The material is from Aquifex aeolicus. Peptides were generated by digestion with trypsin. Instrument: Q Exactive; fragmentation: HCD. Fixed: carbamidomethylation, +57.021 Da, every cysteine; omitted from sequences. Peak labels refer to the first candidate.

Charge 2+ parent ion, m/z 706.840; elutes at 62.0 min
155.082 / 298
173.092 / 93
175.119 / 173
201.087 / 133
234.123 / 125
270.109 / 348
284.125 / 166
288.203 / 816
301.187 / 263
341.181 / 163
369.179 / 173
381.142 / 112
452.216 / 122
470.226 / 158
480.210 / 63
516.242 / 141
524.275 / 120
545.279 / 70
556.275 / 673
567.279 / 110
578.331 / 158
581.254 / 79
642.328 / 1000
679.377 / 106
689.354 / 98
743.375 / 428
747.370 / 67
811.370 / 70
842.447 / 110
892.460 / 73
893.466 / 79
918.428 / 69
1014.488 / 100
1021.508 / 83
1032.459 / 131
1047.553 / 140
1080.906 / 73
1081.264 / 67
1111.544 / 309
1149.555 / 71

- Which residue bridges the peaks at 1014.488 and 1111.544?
  A residue mass of 97.053, that of proline (P), matches the observed gap of 97.056.

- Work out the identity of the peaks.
  y3+ +PGK at 301.187 | y5+ +PM[Oxidation] at 545.279 | y6+ +P at 642.328 | y7+ +T at 743.375 | y8+ +V at 842.447 | y10+ +GD at 1014.488 | y11+ +P at 1111.544 | y11++ at 556.275 | b2+ +AT at 173.092 | y6-CH4SO+ at 578.331 | y7-CH4SO+ at 679.377 | y9-CH4SO+ at 893.466 | y11-CH4SO+ at 1047.553 | y11-CH4SO++ at 524.275 | b2-H2O+ at 155.082 | b3-H2O+ at 284.125 | PGD internal at 270.109 | PGDV internal at 369.179 | PGDVT internal at 470.226 | PGDVTP internal at 567.279

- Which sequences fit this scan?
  {"ATEPGDVTPPM[Oxidation]PGK": "99%"}

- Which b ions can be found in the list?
  b2.

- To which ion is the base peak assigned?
  The annotation at m/z 642.328 is y6+, which stands for the last 6 residues (PPMPGK), charge 1+.

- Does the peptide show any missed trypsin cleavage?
  No missed sites.

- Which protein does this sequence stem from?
  Pyruvate carboxylase c-terminal domain (pycA, O67484), residues 574 to 587.